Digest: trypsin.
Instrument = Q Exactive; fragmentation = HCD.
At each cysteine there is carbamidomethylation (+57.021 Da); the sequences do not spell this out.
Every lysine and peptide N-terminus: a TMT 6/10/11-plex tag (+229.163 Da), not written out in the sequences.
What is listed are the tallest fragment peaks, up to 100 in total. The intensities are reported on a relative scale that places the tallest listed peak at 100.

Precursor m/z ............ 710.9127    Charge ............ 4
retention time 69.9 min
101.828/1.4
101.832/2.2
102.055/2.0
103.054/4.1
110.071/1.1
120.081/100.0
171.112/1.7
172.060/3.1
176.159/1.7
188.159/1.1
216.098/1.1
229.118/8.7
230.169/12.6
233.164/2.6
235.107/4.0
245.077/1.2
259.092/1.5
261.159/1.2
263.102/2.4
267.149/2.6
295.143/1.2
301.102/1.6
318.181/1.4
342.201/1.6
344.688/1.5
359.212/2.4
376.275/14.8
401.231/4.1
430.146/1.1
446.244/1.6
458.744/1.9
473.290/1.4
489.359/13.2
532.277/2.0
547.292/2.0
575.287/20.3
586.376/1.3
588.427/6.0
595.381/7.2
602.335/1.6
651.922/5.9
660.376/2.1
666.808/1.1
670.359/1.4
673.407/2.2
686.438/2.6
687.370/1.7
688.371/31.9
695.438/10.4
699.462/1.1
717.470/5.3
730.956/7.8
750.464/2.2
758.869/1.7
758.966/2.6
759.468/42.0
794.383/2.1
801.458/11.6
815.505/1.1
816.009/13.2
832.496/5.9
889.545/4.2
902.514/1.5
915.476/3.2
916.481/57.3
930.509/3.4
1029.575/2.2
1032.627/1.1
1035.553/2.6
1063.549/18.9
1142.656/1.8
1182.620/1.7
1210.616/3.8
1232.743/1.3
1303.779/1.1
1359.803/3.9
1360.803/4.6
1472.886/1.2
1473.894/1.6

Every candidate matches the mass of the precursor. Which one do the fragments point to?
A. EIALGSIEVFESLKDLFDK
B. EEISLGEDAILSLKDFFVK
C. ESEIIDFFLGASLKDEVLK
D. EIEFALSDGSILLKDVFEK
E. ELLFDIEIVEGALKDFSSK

Best fit: C
Match counts for b and y ions: 2 for A, 4 for B, 20 for C, 2 for D and 2 for E.

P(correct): 99%
What each peak is:
102.055,Imm-E
120.081,Imm-F
171.112,int(LG)
216.098,int(GAS)
229.118,int(ID)
230.169,whole tag
233.164,int(FL-CO)
235.107,int(DF-CO)
245.077,int(DE)
261.159,int(FL)
263.102,int(DF)
267.149,int(FF-CO)
295.143,int(FF)
318.181,int(FLG)
342.201,int(IID)
359.212,b1
376.275,y1
446.244,b2
473.290,int(KD)
489.359,y2
547.292,a3
575.287,b3
586.376,y6-H2O++
588.427,y3
595.381,y6++
602.335,int(KDE)
651.922,y7++
660.376,a4
670.359,b4-H2O
673.407,int(SLKD)
686.438,y8-H2O++
688.371,b4
695.438,y8++
699.462,y4-H2O
717.470,y4
730.956,y9++
750.464,y10-H2O++
759.468,y10++
801.458,b5
816.009,y11++
832.496,y5
889.545,y12++
916.481,b6
1035.553,a7
1063.549,b7
1182.620,a8
1210.616,b8